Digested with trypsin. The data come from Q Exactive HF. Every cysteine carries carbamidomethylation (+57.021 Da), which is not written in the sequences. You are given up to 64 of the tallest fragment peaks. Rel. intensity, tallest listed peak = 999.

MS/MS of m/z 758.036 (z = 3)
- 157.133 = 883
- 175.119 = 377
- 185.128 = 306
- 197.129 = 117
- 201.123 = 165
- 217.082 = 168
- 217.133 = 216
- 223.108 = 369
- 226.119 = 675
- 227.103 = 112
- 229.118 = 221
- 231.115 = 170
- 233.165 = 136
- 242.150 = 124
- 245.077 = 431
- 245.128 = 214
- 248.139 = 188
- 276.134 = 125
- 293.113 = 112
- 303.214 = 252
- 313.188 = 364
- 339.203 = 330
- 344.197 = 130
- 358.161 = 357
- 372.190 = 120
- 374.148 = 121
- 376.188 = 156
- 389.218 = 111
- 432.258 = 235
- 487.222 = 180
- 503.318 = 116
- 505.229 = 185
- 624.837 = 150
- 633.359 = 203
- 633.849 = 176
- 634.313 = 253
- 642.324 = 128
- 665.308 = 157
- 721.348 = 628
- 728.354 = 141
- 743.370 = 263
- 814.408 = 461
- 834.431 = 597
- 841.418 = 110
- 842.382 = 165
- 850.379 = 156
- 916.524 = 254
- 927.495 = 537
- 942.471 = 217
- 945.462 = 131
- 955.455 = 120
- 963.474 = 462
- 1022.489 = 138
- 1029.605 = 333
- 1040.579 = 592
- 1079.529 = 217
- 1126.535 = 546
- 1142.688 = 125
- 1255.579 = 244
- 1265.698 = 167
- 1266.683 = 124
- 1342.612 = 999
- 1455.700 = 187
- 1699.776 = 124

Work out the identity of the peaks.
- 175.119: y1
- 303.214: y2
- 432.258: y3
- 634.313: y5
- 721.348: y6
- 834.431: y7
- 963.474: y8
- 1126.535: y9
- 1255.579: y10
- 1342.612: y11
- 1455.700: y12
- 728.354: y12 2+
- 1699.776: y14
- 850.379: y14 2+
- 185.128: b2
- 313.188: b3
- 945.462: y8-H2O
- 157.133: a2
- 201.123: int. IS
- 217.082: int. SE
- 229.118: int. LD
- 242.150: int. IQ
- 245.077: int. DE
- 248.139: int. QF-CO
- 276.134: int. QF
- 293.113: int. EY
- 358.161: int. LDE
- 376.188: int. FLD
- 389.218: int. IQF
- 505.229: int. FLDE

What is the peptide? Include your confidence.
AIQFLDEISEYELSSDEKR, probability 99%
Further peaks fit a co-eluting peptide: SYPQLLATFNAYK (2+), giving y5 642.324, y6 743.370, y7 814.408, y8 927.495, y9 1040.579